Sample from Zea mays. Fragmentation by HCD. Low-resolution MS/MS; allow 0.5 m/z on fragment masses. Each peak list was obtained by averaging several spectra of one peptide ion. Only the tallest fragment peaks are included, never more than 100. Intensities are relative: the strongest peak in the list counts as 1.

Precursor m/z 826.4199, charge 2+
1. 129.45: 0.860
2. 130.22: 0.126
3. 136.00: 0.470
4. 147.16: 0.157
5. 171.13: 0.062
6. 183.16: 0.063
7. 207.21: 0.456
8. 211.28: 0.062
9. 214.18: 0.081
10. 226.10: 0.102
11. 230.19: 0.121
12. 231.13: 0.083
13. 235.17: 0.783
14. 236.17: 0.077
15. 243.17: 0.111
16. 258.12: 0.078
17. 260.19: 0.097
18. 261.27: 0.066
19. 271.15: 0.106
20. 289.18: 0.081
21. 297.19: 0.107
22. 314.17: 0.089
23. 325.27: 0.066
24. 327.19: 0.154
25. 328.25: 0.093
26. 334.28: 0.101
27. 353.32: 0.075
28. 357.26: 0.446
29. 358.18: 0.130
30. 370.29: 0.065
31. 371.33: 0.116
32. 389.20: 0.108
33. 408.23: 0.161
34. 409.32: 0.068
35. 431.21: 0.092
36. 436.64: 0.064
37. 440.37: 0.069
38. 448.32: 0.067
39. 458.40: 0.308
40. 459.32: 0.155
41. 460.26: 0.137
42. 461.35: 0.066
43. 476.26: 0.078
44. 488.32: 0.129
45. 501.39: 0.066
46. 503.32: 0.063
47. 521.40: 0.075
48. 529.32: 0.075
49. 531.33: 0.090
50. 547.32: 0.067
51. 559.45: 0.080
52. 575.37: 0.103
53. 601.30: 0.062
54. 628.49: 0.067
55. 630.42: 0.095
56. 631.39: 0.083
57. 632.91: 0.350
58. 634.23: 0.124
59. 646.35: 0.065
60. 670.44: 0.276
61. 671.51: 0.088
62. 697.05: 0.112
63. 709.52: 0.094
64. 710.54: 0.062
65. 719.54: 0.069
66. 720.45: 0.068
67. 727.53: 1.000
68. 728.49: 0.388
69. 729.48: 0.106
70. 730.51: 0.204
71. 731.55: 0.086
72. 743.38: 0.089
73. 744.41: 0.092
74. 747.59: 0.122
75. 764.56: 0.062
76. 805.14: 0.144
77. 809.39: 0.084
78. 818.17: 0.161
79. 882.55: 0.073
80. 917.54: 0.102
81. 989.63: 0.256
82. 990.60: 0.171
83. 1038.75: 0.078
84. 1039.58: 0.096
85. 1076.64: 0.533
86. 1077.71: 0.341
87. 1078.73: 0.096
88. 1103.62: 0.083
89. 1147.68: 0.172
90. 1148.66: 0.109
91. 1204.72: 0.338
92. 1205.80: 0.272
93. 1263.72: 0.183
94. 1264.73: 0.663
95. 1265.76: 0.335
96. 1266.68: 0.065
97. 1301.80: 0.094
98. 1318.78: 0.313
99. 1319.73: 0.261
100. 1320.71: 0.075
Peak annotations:
| m/z | ion |
|---|---|
| 147.16 | y1 |
| 260.19 | y2 |
| 357.26 | y3 |
| 458.40 | y4 |
| 670.44 | y6 |
| 727.53 | y7 |
| 989.63 | y9 |
| 1076.64 | y10 |
| 1147.68 | y11 |
| 1204.72 | y12 |
| 1318.78 | y13 |
| 235.17 | b2 |
| 334.28 | b3 |
| 448.32 | b4 |
| 440.37 | y4-H2O |
| 431.21 | b4-NH3 |
| 488.32 | b5-NH3 |
| 646.35 | b7-NH3 |
| 809.39 | b8-NH3 |
| 207.21 | a2 |
| 709.52 | y14++ or y7-H2O |
| 358.18 | y3 13C |
| 671.51 | y6 13C |
| 728.49 | y7 13C |
| 990.60 | y9 13C |
| 1077.71 | y10 13C |
| 1148.66 | y11 13C |
| 1205.80 | y12 13C |
| 1319.73 | y13 13C |
Likeliest peptide: YAVNGASYVGPDTPLK (99%)
Formula: C75H114N18O24
Theoretical neutral mass: 1650.8253 Da